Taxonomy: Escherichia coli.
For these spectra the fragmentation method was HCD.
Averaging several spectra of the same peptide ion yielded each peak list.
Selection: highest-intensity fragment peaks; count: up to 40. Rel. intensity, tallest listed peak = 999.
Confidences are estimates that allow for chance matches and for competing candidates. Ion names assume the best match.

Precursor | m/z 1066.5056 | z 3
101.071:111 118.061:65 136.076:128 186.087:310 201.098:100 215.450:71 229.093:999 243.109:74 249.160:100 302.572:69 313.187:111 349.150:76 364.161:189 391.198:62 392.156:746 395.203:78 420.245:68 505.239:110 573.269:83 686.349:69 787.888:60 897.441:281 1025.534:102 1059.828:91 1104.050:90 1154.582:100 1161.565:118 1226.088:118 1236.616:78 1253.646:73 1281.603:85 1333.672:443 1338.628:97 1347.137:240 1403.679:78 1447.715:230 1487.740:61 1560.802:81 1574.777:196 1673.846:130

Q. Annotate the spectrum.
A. 101.071 = imm(Q) | 136.076 = imm(Y) | 201.098 = a2 | 229.093 = b2 | 243.109 = int. NQ | 364.161 = a3 | 391.198 = int. YIN | 392.156 = b3 | 420.245 = y4 | 505.239 = b4 | 686.349 = y6 | 787.888 = y14^2 | 897.441 = y8 | 1025.534 = y9 | 1104.050 = y20^2 | 1154.582 = y10 | 1161.565 = y21^2 | 1226.088 = y22^2 | 1236.616 = y11-17 | 1253.646 = y11 | 1281.603 = y23-17^2 | 1338.628 = y24-17^2 | 1347.137 = y24^2 | 1403.679 = y25^2 | 1487.740 = y13 | 1574.777 = y14 | 1673.846 = y15

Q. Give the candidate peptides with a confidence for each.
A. [+43.0058]-GQYINQEDSDAFIVSSFVEKPNHETATK
Confidence: 99%

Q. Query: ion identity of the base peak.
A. The signal at m/z 229.093 is annotated b2: the first 2 residues (GQ), charge 1+.

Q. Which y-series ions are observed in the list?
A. y4, y6, y8, y9, y10, y11, y13, y14, y15, y20, y21, y22, y24 and y25.

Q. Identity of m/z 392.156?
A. Peak m/z 392.156 -> b3: the first 3 residues (GQY), charge 1+.

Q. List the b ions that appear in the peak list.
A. b2, b3 and b4.